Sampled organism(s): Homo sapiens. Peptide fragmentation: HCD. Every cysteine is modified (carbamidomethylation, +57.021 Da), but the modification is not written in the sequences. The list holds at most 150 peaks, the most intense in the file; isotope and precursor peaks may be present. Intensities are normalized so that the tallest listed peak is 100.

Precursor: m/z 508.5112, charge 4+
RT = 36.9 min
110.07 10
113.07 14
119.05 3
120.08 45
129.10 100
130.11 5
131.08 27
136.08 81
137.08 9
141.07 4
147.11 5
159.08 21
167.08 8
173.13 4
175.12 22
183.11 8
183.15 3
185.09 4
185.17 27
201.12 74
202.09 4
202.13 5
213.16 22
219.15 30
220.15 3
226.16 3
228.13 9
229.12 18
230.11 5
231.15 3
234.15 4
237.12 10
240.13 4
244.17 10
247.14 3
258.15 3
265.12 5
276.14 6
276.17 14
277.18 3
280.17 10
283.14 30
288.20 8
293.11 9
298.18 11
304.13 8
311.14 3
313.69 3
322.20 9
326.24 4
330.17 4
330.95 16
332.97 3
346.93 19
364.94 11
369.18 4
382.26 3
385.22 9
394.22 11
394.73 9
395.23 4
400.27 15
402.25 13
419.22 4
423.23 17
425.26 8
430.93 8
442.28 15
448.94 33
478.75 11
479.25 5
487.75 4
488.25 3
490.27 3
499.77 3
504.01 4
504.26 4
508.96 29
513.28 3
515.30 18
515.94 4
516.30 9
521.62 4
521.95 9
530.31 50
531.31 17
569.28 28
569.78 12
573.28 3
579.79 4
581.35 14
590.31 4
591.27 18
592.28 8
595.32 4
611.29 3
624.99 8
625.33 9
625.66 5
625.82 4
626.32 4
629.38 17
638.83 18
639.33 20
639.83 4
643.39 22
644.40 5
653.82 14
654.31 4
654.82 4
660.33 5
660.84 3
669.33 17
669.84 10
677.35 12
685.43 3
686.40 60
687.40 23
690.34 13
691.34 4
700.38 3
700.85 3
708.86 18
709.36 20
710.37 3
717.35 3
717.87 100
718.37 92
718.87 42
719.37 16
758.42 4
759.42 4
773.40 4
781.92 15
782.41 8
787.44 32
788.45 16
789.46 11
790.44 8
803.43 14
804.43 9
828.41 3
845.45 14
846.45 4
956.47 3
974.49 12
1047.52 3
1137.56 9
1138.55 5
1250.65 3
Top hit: GTYFKPSLYESDKDRPK
Match probability: 0.99
Elemental formula: C92H139N23O29
Mass error: +2.4 ppm
Explained intensity: 47%
Organism: Homo sapiens
Neutral mass: 2030.016 Da
Residues the ladder does not order: G1-T2, Y3-F4
Assigned peaks: 120.08 F immonium; 129.10 y1-H2O; 130.11 y1-H2O isotope; 131.08 a2; 136.08 Y immonium; 137.08 Y immonium isotope; 141.07 b2-H2O; 147.11 y1; 159.08 b2; 226.16 y2-H2O; 244.17 y2; 280.17 int PSL-H2O; 298.18 int PSL; 304.13 b3-H2O; 313.69 y5-NH3(2+); 322.20 y5(2+); 382.26 y3-H2O; 400.27 y3; 423.23 y7(2+); 478.75 y8-H2O(2+); 479.25 y8-H2O(2+) isotope; 487.75 y8(2+); 488.25 y8(2+) isotope; 504.01 precursor-H2O(4+); 504.26 precursor-NH3(4+); 515.30 y4; 516.30 y4 isotope; 521.62 y13(3+); 569.28 y9(2+); 569.78 y9(2+) isotope; 624.99 y15(3+); 625.33 y15(3+) isotope; 625.66 y15(3+) 2nd isotope; 643.39 y5; 644.40 y5 isotope; 660.33 y11-H2O(2+); 660.84 y11-H2O(2+) isotope; 669.33 y11(2+); 669.84 y11(2+) isotope; 708.86 y12-H2O(2+); 709.36 y12-NH3(2+); 717.87 y12(2+); 718.37 y12(2+) isotope; 718.87 y12(2+) 2nd isotope; 719.37 y12(2+) 3rd isotope; 758.42 y6; 759.42 y6 isotope; 773.40 y13-NH3(2+); 781.92 y13(2+); 845.45 y7; 846.45 y7 isotope; 974.49 y8; 1137.56 y9; 1250.65 y10